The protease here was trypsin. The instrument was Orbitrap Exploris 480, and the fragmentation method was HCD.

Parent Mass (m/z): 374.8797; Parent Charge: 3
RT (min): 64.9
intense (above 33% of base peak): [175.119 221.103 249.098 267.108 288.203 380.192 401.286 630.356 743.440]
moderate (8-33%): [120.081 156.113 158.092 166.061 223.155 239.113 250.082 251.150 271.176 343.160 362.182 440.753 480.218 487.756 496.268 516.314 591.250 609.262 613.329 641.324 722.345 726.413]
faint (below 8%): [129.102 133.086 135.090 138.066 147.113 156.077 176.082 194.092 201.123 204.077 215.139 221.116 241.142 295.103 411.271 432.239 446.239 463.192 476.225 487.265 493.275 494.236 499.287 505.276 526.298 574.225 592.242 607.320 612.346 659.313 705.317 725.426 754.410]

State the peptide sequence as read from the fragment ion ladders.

The neutral mass is 1121.617 Da for the 3+ precursor at m/z 374.8797.

y series (read from the C-terminus; start 19.018, water plus a proton):
y1 175.119: +156.101 = R
y2 288.203: +113.084 = L/I
y3 401.286: +113.083 = L/I
y4 516.314: +115.028 = D
y5 630.356: +114.042 = N
y6 743.440: +113.084 = L/I
Mass difference, last y ion to MH+: 379.18 = an open gap

The b series is read from the N-terminus and starts from a proton (1.007):
b 380.192: +379.185 = an open gap
b 493.275: +113.083 = L/I
b 607.320: +114.045 = N
b 722.345: +115.025 = D
Whole peptide (MH+, less water) minus the last b ion: 382.27 = an open gap

So far the sequence reads {379.185}LNDLLR, with masses in place of the unread parts. L stands for leucine or isoleucine, which have the same mass.

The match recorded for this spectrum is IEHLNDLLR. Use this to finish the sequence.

IEH accounts for the 379.185 gap (calc. 379.186).
Peptide mass: 1121.619 Da (calculated).

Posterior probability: 0.99
Explained peaks: {"y1": 175.12, "y2": 288.20, "y3": 401.29, "y4": 516.31, "y5": 630.36, "y6": 743.44, "y7 2+": 440.75, "y8 2+": 505.28, "b3": 380.19, "b4": 493.28, "b5": 607.32, "b6": 722.35, "y1-NH3": 158.09, "y2-NH3": 271.18, "y4-NH3": 499.29, "y5-H2O": 612.35, "y5-NH3": 613.33, "y6-H2O": 725.43, "y6-NH3": 726.41, "y7-NH3 2+": 432.24, "y8-H2O 2+": 496.27, "b3-H2O": 362.18, "b6-NH3": 705.32, "a2": 215.14, "internal HL-CO": 223.16, "internal EH-CO": 239.11, "internal EH-H2O": 249.10, "internal HL": 251.15, "internal EH": 267.11, "internal LND": 343.16, "internal HLND": 480.22, "internal EHLN": 494.24}